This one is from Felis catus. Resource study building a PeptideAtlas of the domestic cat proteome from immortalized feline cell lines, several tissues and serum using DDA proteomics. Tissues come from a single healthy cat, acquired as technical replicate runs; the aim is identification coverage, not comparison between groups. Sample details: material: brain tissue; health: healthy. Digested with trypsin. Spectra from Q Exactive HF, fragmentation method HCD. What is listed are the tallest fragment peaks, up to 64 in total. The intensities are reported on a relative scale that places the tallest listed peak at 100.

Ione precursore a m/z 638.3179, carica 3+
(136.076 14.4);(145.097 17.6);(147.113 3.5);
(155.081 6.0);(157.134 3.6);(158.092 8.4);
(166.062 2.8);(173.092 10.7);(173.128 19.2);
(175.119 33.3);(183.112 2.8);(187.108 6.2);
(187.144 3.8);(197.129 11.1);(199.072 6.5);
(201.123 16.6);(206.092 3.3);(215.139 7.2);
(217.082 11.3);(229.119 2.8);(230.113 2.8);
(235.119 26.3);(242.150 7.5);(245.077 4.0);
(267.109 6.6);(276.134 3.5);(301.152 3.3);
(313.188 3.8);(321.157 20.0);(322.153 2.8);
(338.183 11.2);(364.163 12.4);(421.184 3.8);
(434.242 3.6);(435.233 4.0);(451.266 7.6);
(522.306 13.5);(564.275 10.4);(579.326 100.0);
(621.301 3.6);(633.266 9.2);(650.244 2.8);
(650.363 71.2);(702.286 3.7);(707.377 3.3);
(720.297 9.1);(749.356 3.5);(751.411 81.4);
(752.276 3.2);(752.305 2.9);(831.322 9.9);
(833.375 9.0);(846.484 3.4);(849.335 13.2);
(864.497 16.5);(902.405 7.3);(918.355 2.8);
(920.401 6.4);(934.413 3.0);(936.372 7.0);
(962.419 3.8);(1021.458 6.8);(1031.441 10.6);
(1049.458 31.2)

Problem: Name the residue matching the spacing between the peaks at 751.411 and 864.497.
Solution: The match is leucine or isoleucine (L/I): gap 113.086, residue mass 113.084.

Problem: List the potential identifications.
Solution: LSPHEGPDSELTAGALYR
Est. probability: 99%
Other contenders: -

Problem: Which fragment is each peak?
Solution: 136.076 [Imm-Y], 145.097 [int. TA-CO], 155.081 [int. GP], 158.092 [y1-NH3], 173.092 [int. TA], 173.128 [a2], 175.119 [y1], 183.112 [b2-H2O], 187.144 [int. LT-CO], 197.129 [int. LT-H2O], 199.072 [int. SE-H2O], 201.123 [b2], 215.139 [int. LT], 217.082 [int. SE], 230.113 [int. TAG], 235.119 [int. PH], 242.150 [int. GAL], 267.109 [int. HE], 301.152 [int. TAGA], 313.188 [int. AGAL], 321.157 [y2-NH3], 322.153 [int. SPH], 338.183 [y2], 364.163 [int. PHE], 421.184 [int. PHEG], 434.242 [y3-NH3], 435.233 [b4], 451.266 [y3], 522.306 [y4], 564.275 [b5], 579.326 [y5], 621.301 [b6], 633.266 [int. PHEGPD], 650.363 [y6], 751.411 [y7], 833.375 [b8], 846.484 [y8-H2O], 864.497 [y8], 902.405 [b9-H2O], 920.401 [b9], 1021.458 [a10], 1031.441 [b10-H2O], 1049.458 [b10]

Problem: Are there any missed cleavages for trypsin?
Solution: No, none.

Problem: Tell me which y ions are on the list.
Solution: y1, y2, y3, y4, y5, y6, y7 and y8.